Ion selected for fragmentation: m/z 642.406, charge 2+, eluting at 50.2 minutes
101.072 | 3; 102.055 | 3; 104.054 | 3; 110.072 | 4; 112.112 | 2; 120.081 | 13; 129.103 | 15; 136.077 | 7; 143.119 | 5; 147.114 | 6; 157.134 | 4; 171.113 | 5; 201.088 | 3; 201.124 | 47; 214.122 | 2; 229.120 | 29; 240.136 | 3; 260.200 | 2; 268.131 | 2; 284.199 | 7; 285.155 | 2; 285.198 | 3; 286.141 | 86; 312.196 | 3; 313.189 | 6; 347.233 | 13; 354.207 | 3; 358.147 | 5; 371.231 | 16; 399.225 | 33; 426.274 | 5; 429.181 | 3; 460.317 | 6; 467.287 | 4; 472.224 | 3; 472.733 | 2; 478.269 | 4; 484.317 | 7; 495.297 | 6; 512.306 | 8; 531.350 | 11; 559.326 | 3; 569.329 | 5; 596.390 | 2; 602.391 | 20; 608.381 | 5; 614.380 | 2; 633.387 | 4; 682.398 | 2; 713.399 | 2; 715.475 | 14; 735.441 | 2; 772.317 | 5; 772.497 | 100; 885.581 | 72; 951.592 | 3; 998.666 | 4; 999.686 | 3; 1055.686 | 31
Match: DLGLLGIAALSLK, probability 99%
Mods: none
Elemental formula: C59H106N14O17
Backbone bonds with an ion: 11 of 12
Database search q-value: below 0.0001
Neutral mass: 1282.797 Da
Residues the ladder does not order: D1-L2
Annotated peaks: y1 (147.114), y2 (260.200), y3 (347.233), y4 (460.317), y5 (531.350), y6 (602.391), y7 (715.475), y8 (772.497), y9 (885.581), y10 (998.666), y11 (1055.686), b2 (229.120), b3 (286.141), b4 (399.225), b5 (512.306), b6 (569.329), y1-18 (129.103), b3-18 (268.131), b8-18 (735.441), a2 (201.124), a4 (371.231), a5 (484.317), int LG-28 (143.119), int LG (171.113), int LGL (284.199), int GIAA (313.189)

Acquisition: Organisms in this study: Nitratidesulfovibrio vulgaris str. Hildenborough and Methanococcus maripaludis S2. Recorded for this sample: material: whole cells; medium: CCMA medium, anaerobic, 37 °C; time: stationary phase. The proteins underwent trypsin digestion. The fragmentation method was HCD, and the measurements were made on Orbitrap Exploris 480.